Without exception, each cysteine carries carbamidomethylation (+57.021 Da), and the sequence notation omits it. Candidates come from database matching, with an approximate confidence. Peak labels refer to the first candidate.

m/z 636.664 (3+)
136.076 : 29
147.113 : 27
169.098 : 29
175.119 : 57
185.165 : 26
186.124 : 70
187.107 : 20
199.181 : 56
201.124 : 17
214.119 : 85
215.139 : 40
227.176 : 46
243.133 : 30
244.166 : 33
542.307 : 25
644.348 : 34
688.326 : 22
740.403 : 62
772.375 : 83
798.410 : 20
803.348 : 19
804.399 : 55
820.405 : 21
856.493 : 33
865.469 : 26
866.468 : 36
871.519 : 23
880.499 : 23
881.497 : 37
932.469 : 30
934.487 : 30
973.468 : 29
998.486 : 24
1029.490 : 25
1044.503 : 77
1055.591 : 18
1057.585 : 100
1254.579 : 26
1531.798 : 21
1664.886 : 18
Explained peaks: {"y1": 175.119, "a2": 186.124, "b2": 214.119, "y8-CH4SO": 740.403, "y17++": 798.410, "y8": 804.399, "y10-CH4SO": 934.487, "y10": 998.486, "y17-CH4SO": 1531.798}
Best candidate: VNVN[+0.9840]GGAIALGHPIGM[+15.9949]SGAR - 60% / none of these - 40%

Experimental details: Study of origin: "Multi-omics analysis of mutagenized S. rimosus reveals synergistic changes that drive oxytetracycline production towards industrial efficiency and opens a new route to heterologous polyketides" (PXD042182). Taxonomy: Streptomyces rimosus subsp. rimosus. Conditions of this sample: material: cells. The protease used was trypsin. Instrument | Q Exactive HF. Fragments with a clear isotope pattern were recalculated as singly charged ions.